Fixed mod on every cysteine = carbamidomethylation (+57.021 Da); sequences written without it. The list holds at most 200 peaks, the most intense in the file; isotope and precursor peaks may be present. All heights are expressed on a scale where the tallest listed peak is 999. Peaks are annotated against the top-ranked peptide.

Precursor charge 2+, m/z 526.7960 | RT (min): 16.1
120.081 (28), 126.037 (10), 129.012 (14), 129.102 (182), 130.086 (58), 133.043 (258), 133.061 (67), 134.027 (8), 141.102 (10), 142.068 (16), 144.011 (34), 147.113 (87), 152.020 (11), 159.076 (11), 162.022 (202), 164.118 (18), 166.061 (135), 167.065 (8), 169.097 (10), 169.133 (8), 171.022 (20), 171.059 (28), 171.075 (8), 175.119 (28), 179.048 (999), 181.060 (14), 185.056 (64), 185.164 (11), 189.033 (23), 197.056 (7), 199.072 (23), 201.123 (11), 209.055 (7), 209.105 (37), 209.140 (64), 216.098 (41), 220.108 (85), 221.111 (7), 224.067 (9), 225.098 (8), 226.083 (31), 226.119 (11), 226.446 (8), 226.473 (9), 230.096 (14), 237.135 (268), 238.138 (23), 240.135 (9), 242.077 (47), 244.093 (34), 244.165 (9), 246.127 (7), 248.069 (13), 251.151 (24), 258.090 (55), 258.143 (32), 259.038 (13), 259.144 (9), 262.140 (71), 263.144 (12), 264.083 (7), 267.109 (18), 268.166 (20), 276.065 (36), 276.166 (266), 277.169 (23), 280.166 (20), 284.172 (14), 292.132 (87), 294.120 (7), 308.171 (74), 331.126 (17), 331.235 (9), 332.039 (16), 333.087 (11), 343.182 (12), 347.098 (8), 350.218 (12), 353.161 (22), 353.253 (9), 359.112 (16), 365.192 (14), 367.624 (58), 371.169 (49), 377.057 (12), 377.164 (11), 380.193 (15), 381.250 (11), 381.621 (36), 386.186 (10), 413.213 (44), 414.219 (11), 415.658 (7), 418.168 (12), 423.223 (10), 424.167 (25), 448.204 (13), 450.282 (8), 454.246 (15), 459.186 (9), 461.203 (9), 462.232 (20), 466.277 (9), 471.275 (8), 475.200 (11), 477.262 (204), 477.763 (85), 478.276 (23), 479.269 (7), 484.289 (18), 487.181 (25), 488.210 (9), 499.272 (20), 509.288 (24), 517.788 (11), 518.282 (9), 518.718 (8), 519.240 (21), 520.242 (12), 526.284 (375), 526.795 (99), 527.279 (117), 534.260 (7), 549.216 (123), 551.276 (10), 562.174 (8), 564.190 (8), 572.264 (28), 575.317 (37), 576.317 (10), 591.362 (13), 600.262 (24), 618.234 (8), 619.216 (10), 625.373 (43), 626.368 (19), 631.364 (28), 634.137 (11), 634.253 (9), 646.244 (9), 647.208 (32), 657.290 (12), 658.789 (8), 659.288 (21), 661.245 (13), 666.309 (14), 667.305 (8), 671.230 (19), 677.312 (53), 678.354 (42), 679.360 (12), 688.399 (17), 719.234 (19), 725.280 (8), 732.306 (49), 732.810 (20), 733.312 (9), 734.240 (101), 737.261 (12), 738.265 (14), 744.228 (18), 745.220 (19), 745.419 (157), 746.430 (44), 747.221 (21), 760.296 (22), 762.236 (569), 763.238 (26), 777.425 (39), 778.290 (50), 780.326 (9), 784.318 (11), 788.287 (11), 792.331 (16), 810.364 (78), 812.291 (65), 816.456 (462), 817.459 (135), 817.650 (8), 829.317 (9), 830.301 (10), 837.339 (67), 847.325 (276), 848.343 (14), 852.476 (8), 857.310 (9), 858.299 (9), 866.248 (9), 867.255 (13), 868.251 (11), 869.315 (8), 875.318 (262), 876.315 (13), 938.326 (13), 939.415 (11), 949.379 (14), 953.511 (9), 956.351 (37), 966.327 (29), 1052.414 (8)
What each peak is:
175.12,y1 +R
276.17,y2 +T
462.23,y4 +AD
575.32,y5 +L
688.40,y6 +L
745.42,y7 +G
816.46,y8 +A
953.51,y9 +H
477.26,y9++
237.14,b2 +VH
308.17,b3 +A
365.19,b4 +G
478.28,b5 +L
591.36,b6 +L
777.43,b8 +AD
209.14,a2
450.28,a5
517.79,parent-H2O++
518.28,parent-NH3++
526.80,parent++
238.14,b2 isotope
277.17,y2 isotope
477.76,y9++ isotope
576.32,y5 isotope
817.46,y8 isotope
Candidate: VHAGLLADTR - 0.99
Modified residues: none
Molecular formula: C45H77N15O14
Theoretical neutral mass: 1051.5774 Da
Matched intensity: 23%
Bonds covered: 8 of 9
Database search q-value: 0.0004
Precursor neutral mass: 1051.577 Da
Residues whose order the peaks leave open: A7-D8

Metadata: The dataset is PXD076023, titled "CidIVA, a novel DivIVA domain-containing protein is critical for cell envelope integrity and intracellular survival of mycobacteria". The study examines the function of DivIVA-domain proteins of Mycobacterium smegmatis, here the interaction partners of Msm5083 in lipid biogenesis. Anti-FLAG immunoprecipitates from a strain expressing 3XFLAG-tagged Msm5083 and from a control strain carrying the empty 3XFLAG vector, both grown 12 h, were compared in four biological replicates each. Experimental condition: organism: Mycobacterium smegmatis; material: cell lysate immunoprecipitate; treatment: anti-FLAG pull-down; time: 12 h growth. The proteins were cleaved with trypsin. MS/MS on orbitrap, fragmentation by HCD.